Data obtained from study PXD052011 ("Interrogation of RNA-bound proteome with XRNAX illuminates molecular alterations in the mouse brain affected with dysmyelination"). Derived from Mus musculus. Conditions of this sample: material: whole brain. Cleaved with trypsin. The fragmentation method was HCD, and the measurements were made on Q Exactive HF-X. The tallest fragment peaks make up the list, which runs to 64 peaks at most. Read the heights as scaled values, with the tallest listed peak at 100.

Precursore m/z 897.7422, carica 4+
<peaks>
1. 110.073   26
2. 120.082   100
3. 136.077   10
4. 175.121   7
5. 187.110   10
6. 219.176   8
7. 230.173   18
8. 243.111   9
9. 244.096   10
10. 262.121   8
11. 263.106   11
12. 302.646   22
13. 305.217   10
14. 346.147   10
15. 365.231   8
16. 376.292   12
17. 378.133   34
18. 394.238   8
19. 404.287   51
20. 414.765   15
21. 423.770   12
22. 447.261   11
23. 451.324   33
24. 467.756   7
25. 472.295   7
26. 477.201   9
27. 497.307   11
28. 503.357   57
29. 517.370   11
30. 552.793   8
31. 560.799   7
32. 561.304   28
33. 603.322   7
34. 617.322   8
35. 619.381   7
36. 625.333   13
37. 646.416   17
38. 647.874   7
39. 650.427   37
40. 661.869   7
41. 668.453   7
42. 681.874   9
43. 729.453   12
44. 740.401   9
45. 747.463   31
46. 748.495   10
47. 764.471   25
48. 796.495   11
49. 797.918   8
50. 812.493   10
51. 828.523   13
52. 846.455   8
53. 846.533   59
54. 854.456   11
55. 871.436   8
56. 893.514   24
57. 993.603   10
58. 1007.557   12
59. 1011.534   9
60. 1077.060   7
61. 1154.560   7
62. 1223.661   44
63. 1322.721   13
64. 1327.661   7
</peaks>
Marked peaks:
| m/z | ion |
|---|---|
| 451.324 | y1 +K[TMTpro] |
| 812.493 | y4 +TLM[Oxidation] |
| 740.401 | y11^2+ |
| 797.918 | y12^2+ +D |
| 854.456 | y13^2+ +L |
| 404.287 | b1 +[TMTpro]-V |
| 517.370 | b2 +L |
| 646.416 | b3 +E |
| 747.463 | b4 +T |
| 846.533 | b5 +V |
| 993.603 | b6 +F |
| 1223.661 | b8 +DD |
| 1322.721 | b9 +V |
| 748.495 | y4-CH4SO |
| 729.453 | b4-H2O |
| 828.523 | b5-H2O |
| 376.292 | a1 |
| 263.106 | internal-FD |
| 346.147 | internal-MVD |
| 378.133 | internal-FDD |
| 477.201 | internal-VFDD |
| 110.073 | immonium H |
| 120.082 | immonium F |
| 305.217 | tag ion |
Potential peptides: {"[TMTpro]-VLETVFDDVIMVDVLDSGDSAHLTLM[Oxidation]K[TMTpro] selected as M+1": "high"}
PTMs: a TMTpro tag on the N-terminus, oxidation on M26 and a TMTpro tag on K27
Elemental formula: C146[13C]14H262N32[15N]4O51S2